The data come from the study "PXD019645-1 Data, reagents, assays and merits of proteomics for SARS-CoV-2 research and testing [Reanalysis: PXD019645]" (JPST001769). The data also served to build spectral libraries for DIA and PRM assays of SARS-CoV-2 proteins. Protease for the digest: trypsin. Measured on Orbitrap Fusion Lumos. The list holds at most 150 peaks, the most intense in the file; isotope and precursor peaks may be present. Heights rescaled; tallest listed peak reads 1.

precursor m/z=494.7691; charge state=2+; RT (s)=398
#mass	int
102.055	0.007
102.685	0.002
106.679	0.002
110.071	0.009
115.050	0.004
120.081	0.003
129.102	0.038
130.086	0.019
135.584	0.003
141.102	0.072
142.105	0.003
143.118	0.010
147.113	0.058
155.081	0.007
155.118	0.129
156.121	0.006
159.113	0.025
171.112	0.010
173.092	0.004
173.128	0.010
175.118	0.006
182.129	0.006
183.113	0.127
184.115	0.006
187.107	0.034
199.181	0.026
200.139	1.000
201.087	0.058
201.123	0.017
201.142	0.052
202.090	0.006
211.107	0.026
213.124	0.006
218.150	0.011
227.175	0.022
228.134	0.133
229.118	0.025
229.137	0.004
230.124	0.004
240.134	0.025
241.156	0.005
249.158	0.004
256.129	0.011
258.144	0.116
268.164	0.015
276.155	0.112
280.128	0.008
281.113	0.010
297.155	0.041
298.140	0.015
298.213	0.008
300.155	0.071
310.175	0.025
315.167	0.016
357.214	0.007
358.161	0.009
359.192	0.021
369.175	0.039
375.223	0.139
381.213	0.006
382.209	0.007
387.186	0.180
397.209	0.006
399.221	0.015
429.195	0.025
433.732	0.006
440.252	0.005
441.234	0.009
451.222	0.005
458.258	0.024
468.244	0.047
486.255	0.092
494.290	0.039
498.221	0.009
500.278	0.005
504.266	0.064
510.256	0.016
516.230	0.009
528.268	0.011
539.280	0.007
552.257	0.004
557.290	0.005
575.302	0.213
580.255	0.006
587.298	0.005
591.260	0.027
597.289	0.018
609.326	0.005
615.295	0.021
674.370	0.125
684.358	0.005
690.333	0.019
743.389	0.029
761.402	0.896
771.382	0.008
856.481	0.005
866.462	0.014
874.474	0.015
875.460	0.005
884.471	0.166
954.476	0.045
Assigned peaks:
y1 +K	147.113
y2 +E	276.155
y3 +V	375.223
y4 +E	504.266
y5 +A	575.302
y6 +V	674.370
y7 +S	761.402
b2 +NI	228.134
b3 +S	315.167
y1-H2O	129.102
y1-NH3	130.086
y2-H2O	258.144
y3-H2O	357.214
y5-H2O	557.290
y7-H2O	743.389
y8-H2O	856.481
b2-NH3	211.107
b3-H2O	297.155
b3-NH3	298.140
b4-NH3	397.209
b5-NH3	468.244
b6-NH3	597.289
a2	200.139
precursor-NH3 2+	486.255
internal VA-CO	143.118
internal SV-CO	159.113
internal VA	171.112
internal AE-CO	173.092
internal IS-CO	173.128
internal IS-H2O	183.113
internal SV	187.107
internal AE	201.087
internal IS	201.123
internal EV	229.118
internal VAE	300.155
internal EVE	358.161
internal SVAE	387.186
internal VAEV	399.221
internal AEVE	429.195
imm. E	102.055
internal IS-H2O iso1	184.115
a2 iso1	201.142
internal AE iso1	202.090
b2 iso1	229.137
Sequences that fit:
- NISVAEVEK (0.99)
Modifications: none
Molecular formula: C42H73N11O16
Error: -0.0 ppm
Bonds covered: 7 of 8
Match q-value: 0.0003
Observed mass: 987.524 Da